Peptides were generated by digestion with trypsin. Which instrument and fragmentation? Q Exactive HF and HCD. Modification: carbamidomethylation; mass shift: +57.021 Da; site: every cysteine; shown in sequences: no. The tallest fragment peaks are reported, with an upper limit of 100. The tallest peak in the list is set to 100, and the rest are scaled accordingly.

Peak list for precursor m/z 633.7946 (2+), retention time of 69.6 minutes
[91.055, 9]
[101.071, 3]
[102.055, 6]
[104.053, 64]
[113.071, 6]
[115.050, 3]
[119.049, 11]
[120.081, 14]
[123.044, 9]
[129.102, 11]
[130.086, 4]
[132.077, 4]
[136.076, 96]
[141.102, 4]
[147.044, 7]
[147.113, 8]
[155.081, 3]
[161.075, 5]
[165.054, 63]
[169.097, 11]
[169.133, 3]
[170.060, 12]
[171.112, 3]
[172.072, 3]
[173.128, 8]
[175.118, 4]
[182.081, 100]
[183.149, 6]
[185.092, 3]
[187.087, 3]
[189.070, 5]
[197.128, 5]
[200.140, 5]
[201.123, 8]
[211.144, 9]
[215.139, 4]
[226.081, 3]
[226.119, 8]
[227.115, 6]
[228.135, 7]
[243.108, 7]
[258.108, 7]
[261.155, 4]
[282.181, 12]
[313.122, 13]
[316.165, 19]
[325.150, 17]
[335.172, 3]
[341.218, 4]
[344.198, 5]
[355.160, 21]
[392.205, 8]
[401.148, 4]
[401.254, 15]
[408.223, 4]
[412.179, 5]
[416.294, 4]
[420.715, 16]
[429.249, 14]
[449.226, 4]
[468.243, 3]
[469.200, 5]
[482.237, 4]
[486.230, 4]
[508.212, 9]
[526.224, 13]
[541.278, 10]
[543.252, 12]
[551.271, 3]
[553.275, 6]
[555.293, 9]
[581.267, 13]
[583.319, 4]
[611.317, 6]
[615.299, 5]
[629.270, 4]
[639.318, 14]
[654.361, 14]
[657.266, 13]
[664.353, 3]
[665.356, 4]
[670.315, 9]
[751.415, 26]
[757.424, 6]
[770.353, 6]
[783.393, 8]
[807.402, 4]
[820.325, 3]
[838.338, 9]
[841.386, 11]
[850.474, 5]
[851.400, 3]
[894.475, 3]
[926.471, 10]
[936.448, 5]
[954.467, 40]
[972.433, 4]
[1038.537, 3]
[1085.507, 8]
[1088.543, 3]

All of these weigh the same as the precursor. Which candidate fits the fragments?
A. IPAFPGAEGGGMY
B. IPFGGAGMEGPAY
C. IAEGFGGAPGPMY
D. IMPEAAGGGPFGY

Choice A, IPAFPGAEGGGMY. How many b and y ions match? 10 for A, 3 for B, 4 for C and 3 for D.

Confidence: very high, 99%
Annotated peaks: y1 182.081 | y2 313.122 | y9 838.338 | b2 211.144 | b3 282.181 | b4 429.249 | b6 583.319 | b7 654.361 | b11 954.467 | b12 1085.507 | y9-H2O 820.325 | b11-H2O 936.448 | a2 183.149 | a4 401.254 | a11 926.471 | GGG internal 172.072 | PGA internal 226.119 | GAE internal 258.108 | PAF internal 316.165 | PGAE internal 355.160 | PGAEG internal 412.179 | PGAEGG internal 469.200 | PAFPGA internal 541.278 | immonium E 102.055 | immonium M 104.053 | immonium F 120.081 | immonium Y 136.076